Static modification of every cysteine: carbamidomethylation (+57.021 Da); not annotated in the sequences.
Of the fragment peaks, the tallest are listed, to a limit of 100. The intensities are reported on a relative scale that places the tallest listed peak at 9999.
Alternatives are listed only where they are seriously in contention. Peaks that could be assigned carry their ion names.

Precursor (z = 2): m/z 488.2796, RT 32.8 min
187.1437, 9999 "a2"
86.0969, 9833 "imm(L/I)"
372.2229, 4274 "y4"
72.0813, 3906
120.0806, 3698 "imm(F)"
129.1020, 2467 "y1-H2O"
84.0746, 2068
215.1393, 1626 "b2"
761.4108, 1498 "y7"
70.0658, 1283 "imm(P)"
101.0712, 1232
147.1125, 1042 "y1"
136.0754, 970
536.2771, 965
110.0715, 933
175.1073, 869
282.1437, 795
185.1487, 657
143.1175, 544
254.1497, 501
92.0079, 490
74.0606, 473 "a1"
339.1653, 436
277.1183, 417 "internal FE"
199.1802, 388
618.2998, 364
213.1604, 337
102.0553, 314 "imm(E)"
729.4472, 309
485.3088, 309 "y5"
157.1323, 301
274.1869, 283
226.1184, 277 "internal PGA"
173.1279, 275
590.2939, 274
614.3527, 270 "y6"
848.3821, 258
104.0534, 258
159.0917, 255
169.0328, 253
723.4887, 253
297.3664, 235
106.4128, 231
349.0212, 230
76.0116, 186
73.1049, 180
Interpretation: TIFEIPGAK [almost certain]
Molecular formula: C46H74N10O13; Precursor error: +1.0 ppm; Matched intensity: 66%; Cleavages seen: 5 of 8; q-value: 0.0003; Residues whose order the peaks leave open: T1-I2, P6-A8

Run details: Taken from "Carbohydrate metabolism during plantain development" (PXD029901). The sample was prepared from Musa AAB Group. The sample: material: fruit pulp; extract: phenol extraction, ammonium acetate precipitation, tryptic digest. Cleaved with trypsin. MS used: Q Exactive.